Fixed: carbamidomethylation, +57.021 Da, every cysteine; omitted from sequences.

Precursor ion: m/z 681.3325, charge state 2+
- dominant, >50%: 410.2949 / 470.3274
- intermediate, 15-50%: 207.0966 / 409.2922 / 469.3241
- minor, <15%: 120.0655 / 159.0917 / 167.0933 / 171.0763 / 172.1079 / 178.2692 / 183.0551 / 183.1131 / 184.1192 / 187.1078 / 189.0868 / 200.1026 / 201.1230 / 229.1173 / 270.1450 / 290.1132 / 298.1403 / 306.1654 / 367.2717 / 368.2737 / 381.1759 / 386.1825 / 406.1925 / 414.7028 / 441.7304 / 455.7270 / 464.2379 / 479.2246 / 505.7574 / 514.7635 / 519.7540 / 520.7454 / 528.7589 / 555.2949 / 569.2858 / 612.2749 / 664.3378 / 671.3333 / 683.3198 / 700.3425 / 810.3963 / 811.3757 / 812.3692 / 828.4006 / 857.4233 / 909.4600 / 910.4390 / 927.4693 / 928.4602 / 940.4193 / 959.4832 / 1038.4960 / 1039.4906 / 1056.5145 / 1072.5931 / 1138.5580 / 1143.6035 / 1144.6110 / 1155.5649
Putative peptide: QAWKDAQVEVST (highly likely, 90%)
Mods: none
Theoretical neutral mass: 1360.6623 Da
Matched intensity: 31%
Bond coverage: 8 of 11
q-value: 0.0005
Protein match: Steroid 17-alpha-hydroxylase/17,20 lyase (Cyp17a1, P27786)
Position in protein: 496-507
Order not shown by the fragments: Q1-A2, K4-A6
Fragment ions:
207.0966 y2
910.4390 b8-17
519.7540 b9-18^2
1039.4906 b9-17
1056.5145 b9
189.0868 y2-18
811.3757 b7-17
528.7589 b9^2
828.4006 b7
464.2379 b8^2
455.7270 b8-17^2
200.1026 b2
1038.4960 b9-18
927.4693 b8
700.3425 b6
414.7028 b7^2
612.2749 b5-17
569.2858 b10-18^2
172.1079 a2
1138.5580 b10-17
909.4600 b8-18
120.0655 y1
159.0917 immonium W
810.3963 b7-18
406.1925 b7-17^2
386.1825 b3
306.1654 y3
683.3198 b6-17

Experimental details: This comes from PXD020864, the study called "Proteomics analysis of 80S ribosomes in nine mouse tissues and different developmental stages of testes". Organism: Mus musculus. The study profiles the protein composition of 80S monosomes purified from nine adult mouse tissues to look for tissue-specific ribosome heterogeneity. It also profiles testes at 1, 2, 3 and 4 weeks after birth to follow ribosome composition during testis development. The digesting enzyme was trypsin. Spectra from Orbitrap Fusion Lumos, fragmentation method HCD.